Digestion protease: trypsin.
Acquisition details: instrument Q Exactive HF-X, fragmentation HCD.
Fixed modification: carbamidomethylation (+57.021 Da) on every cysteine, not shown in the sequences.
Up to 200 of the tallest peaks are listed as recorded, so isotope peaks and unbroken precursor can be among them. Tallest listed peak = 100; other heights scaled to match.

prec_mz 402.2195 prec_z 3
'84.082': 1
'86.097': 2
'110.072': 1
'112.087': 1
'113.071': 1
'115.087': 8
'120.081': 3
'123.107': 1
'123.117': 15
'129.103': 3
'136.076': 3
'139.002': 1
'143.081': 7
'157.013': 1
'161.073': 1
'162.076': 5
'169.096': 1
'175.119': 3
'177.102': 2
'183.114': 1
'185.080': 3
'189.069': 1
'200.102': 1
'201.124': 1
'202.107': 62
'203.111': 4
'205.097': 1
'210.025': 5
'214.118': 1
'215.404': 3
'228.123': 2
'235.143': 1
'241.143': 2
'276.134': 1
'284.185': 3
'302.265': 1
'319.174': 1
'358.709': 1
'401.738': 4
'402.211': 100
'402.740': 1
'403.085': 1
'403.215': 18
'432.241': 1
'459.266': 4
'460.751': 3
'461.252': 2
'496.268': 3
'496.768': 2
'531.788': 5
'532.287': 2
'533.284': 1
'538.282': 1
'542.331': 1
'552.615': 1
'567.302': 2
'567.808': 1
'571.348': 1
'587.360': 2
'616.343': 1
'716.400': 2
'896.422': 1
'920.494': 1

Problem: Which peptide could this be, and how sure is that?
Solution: AAAAGFEKGINR
Posterior probability: 0.99

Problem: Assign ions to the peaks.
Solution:
175.119: y1
459.266: y4
587.360: y5
716.400: y6
358.709: y6++
432.241: y7++
920.494: y8
460.751: y8++
496.268: y9++
531.788: y10++
567.302: y11++
143.081: b2
214.118: b3
115.087: a2
200.102: int(AAG)
276.134: int(AGF)
84.082: imm(K-NH3)
86.097: imm(L/I)
112.087: imm(R-NH3)
120.081: imm(F)
461.252: y8++ isotope
496.768: y9++ isotope
532.287: y10++ isotope
567.808: y11++ isotope

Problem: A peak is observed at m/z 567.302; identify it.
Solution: The signal at m/z 567.302 is annotated y11++: the last 11 residues (AAAGFEKGINR), charge 2+.

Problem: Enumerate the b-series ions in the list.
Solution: b2 and b3.

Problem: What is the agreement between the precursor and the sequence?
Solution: The computed m/z is 402.2193; the error is therefore +0.5 ppm.